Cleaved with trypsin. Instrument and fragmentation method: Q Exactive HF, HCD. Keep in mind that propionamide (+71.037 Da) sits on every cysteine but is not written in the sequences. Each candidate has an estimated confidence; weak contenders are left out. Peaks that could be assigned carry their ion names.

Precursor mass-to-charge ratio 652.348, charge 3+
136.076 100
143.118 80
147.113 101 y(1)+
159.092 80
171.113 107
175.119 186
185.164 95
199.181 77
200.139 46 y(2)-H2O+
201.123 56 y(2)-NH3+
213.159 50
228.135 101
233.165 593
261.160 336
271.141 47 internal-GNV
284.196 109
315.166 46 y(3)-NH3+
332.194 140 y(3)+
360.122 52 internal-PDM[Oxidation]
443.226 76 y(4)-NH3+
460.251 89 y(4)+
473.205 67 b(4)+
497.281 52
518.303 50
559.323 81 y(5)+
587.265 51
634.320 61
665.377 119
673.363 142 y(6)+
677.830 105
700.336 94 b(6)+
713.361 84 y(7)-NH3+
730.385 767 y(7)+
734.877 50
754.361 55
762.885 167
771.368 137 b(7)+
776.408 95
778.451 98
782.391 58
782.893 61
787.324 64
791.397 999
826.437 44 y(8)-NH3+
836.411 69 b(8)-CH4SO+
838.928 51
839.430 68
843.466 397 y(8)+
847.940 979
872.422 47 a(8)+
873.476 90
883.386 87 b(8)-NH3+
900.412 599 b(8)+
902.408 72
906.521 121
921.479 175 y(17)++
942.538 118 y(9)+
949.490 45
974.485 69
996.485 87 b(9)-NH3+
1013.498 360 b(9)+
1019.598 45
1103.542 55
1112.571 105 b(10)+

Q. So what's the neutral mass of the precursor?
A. M = (m/z − 1.00728) × 3 = 1954.022 Da.

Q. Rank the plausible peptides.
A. LPDM[Oxidation]LNAEIVLGNVQNAK, 99%

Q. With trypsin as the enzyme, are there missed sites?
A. It has none.